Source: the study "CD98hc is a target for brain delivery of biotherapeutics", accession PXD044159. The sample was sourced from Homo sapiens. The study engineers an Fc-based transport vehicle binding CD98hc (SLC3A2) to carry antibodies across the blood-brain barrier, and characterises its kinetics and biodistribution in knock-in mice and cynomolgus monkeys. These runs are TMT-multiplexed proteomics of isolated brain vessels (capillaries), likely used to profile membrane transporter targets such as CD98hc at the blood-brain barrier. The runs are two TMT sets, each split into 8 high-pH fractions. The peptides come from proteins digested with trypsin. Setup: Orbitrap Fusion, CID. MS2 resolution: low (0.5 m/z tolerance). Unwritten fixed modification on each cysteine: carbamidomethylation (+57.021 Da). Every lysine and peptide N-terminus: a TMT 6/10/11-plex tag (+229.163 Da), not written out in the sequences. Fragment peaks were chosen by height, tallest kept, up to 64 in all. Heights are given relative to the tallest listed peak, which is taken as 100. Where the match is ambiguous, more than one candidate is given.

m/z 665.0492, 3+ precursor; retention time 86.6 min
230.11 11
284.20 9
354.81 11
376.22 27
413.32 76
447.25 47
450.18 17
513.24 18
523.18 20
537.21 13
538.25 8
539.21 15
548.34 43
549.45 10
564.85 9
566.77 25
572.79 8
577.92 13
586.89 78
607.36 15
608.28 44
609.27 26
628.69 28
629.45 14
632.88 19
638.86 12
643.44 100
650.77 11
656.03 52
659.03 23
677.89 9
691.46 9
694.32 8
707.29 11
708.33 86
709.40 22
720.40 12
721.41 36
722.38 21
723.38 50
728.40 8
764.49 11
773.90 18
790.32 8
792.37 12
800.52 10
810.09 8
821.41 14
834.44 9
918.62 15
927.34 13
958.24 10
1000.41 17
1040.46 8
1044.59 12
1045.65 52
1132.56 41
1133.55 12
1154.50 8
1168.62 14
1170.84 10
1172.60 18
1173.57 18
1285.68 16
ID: VRPGADVTFICTAK [99%]
Modifications: only the fixed ones | Formula: C83[13C]8H151N21[15N]2O24S | Calculated mass: 1992.1232 Da | Explained intensity: 50% | Cleavages seen: 8 of 13 | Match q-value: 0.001 | From protein: Basement membrane-specific heparan sulfate proteoglycan core protein (HSPG2, P98160) | Location: 1783-1796 | Neutral mass: 1992.126 Da | Cleavage: one end was not made by the enzyme | Residues whose order the peaks leave open: V1-G4, A5-D6, V7-T8
Identified fragments: 376.22 = y1; 447.25 = y2; 548.34 = y3; 708.33 = y4; 354.81 = y4²⁺; 821.41 = y5; 1168.62 = y8; 677.89 = y10²⁺; 413.32 = b6²⁺; 513.24 = b8²⁺; 1172.60 = b9; 586.89 = b9²⁺; 1285.68 = b10; 643.44 = b10²⁺; 723.38 = b11²⁺; 773.90 = b12²⁺; 1154.50 = b9-H2O; 577.92 = b9-H2O²⁺; 800.52 = b13-H2O²⁺; 659.03 = prec-H2O³⁺; 549.45 = y3+i; 709.40 = y4+i